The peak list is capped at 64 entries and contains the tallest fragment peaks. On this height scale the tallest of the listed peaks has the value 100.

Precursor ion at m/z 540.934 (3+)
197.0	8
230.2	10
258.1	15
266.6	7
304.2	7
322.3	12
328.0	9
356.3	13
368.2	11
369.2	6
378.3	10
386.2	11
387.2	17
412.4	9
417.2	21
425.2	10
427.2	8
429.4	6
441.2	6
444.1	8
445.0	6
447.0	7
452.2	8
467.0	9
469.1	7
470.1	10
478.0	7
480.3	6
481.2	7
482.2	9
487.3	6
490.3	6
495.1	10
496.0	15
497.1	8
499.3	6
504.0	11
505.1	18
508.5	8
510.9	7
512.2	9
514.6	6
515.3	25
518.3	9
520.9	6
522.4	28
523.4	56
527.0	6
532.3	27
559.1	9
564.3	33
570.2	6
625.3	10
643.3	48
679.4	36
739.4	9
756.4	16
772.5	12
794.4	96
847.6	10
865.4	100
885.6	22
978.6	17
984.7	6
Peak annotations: {"a2": 230.2, "b2": 258.1, "y2": 304.2, "b3": 387.2, "y3": 417.2, "a4": 487.3, "b4": 515.3, "y4": 564.3, "b5-H2O": 625.3, "b5": 643.3, "y5": 679.4, "b6": 756.4, "y6": 794.4, "y7": 865.4, "y8": 978.6}
Best hit: [Carbamidomethyl]-SIEQQLADDFIER
Probability: 60%
Competing matches: SIE[Carbamidomethyl]QQLADDFIER [10%]; anything else [30%]
The fragments leave the site open.
Neutral mass: 1619.780 Da

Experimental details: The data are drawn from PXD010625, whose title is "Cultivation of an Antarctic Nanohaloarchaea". Sample conditions: run type: fraction series; organism: Candidatus Nanohaloarchaeum antarcticus with Halorubrum lacusprofundi (enrichment co-culture); material: cells (whole cell protein extract); extract: SDS-PAGE gel slice, in-gel trypsin digest; fraction: gel slice 95-175 kDa. Protein digestion was performed with trypsin. Instrument used: Orbitrap Fusion Lumos. Expect fragment mass errors of up to 0.5 m/z.